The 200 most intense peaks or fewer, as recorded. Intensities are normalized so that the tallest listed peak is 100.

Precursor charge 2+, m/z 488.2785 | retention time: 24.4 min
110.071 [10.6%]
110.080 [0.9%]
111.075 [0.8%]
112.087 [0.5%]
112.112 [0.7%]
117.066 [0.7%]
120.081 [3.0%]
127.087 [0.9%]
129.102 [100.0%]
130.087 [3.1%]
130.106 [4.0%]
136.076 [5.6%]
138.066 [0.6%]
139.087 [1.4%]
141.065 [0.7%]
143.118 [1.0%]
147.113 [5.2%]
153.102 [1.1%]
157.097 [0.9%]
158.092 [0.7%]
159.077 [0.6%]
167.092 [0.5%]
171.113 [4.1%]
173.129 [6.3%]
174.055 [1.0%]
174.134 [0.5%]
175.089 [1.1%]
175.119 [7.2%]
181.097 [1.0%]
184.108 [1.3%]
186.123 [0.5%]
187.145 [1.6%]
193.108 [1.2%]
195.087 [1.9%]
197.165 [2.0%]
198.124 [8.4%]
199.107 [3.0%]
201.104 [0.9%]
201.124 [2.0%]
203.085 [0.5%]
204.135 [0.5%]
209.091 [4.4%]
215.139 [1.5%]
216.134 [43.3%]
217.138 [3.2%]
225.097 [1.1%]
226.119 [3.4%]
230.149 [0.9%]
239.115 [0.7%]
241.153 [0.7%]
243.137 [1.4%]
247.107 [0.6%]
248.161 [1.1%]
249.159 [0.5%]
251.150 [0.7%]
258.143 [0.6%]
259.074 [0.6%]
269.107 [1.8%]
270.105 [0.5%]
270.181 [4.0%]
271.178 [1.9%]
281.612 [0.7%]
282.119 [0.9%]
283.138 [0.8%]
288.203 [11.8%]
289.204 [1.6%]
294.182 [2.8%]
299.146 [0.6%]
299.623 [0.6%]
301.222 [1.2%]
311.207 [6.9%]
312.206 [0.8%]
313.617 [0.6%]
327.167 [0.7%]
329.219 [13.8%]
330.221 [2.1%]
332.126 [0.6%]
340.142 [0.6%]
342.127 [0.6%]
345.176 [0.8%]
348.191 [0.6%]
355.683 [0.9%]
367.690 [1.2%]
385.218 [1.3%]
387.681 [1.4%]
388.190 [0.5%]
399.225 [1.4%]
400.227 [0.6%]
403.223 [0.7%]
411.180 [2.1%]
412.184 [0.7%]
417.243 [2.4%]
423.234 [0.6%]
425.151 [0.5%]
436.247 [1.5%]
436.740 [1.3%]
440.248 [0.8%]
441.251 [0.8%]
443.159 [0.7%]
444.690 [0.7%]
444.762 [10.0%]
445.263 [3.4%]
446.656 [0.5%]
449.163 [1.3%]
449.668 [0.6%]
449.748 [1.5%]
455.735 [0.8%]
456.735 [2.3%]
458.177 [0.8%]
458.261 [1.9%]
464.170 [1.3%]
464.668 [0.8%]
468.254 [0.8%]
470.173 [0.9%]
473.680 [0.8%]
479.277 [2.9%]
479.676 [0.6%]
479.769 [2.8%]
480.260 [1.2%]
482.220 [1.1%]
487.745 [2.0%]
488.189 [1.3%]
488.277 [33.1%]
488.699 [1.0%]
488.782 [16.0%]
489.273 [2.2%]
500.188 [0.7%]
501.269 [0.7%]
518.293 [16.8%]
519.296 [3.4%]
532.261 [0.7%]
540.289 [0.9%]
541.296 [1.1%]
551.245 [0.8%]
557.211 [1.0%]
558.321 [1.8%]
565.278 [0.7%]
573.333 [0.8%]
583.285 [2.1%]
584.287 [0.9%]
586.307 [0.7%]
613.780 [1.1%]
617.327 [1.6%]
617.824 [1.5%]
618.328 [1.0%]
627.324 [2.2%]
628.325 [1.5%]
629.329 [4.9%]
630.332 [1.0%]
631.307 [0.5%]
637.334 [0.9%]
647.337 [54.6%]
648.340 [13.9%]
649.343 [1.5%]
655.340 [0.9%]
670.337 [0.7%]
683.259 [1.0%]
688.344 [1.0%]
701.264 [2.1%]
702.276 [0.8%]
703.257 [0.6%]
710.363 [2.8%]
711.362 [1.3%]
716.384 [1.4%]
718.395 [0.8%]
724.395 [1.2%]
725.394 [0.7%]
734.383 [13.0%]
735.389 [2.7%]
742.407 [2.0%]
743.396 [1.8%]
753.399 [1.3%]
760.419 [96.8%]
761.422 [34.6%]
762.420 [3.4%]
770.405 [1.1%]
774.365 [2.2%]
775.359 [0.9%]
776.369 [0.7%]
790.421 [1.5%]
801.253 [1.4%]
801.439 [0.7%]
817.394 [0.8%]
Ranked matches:
1. SKIETELR	0.99
Mods: none | Calculated mass: 974.5397 Da | Mass error: +2.9 ppm | Bonds covered: 7 of 7 | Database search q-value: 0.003 | Organism: Rattus norvegicus | Neutral mass: 974.542 Da | Residues whose order the peaks leave open: none
Interpreted peaks:
- 760.419: y6
- 647.337: y5
- 216.134: b2
- 761.422: y6 isotope
- 488.277: prec²⁺
- 518.293: y4
- 488.782: prec²⁺ isotope
- 648.340: y5 isotope
- 329.219: b3
- 288.203: y2
- 444.762: y7²⁺
- 198.124: b2-H2O
- 175.119: y1
- 311.207: b3-H2O
- 629.329: y5-H2O
- 519.296: y4 isotope
- 445.263: y7²⁺ isotope
- 762.420: y6 2nd isotope
- 217.138: b2 isotope
- 199.107: b2-NH3
- 479.769: prec-NH3²⁺
- 417.243: y3
- 330.221: b3 isotope
- 742.407: y6-H2O
- 271.178: y2-NH3
- 458.261: b4
- 743.396: y6-NH3
- 289.204: y2 isotope
- 436.247: y7-NH3²⁺
- 649.343: y5 2nd isotope
- 301.222: a3
- 541.296: b5-H2O
- 630.332: y5-H2O isotope
- 440.248: b4-H2O
- 501.269: y4-NH3
- 801.439: b7
- 670.337: b6-H2O
- 158.092: y1-NH3
- 112.087: imm(R-NH3)

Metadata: Sample organism: Rattus norvegicus. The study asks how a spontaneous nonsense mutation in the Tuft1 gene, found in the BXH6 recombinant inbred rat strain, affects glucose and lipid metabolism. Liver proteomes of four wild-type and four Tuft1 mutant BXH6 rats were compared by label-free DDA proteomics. The sample: strain: BXH6 recombinant inbred; material: liver; genotype: wild type. The peptides result from digestion with trypsin. How were the spectra acquired? On Orbitrap Exploris 480, using HCD.